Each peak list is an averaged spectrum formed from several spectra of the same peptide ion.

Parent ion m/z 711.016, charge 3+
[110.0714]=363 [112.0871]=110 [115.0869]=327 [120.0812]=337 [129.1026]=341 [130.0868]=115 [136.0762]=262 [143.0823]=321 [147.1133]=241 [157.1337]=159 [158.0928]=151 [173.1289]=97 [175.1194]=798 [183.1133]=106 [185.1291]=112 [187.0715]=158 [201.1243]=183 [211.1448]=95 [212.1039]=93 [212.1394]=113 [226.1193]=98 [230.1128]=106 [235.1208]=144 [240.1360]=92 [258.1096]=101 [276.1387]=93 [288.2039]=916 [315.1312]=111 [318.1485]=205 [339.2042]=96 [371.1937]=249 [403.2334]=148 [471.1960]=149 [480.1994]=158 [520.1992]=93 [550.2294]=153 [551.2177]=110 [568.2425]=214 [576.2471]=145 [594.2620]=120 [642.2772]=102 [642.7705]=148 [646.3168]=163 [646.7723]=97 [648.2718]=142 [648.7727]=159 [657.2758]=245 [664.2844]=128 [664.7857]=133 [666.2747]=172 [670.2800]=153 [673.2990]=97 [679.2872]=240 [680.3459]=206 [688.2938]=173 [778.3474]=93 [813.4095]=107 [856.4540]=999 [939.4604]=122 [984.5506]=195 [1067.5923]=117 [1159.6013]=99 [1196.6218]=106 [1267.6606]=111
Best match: AALDAGATEAEM(+15.99)KPIQDDIR
Conf.: fairly high
Other contenders: none in contention
Calculated mass: 2130.0263 Da | Intensity explained: 42% | Taxon: Escherichia coli
Fragment ions:
- imm(R-NH3), 112.0871
- a2, 115.0869
- b2, 143.0823
- y1-NH3, 158.0928
- y1, 175.1194
- GAT-H2O internal, 212.1039
- GAT internal, 230.1128
- y2, 288.2039
- DAGA internal, 315.1312
- PIQ internal, 339.2042
- b4, 371.1937
- y3, 403.2334
- y5, 646.3168
- y7, 856.4540
- y8, 984.5506
- y9-CH4SO, 1067.5923
- y10-CH4SO, 1196.6218
- y11-CH4SO, 1267.6606

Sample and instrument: organism=Escherichia coli. Dissociation method: HCD.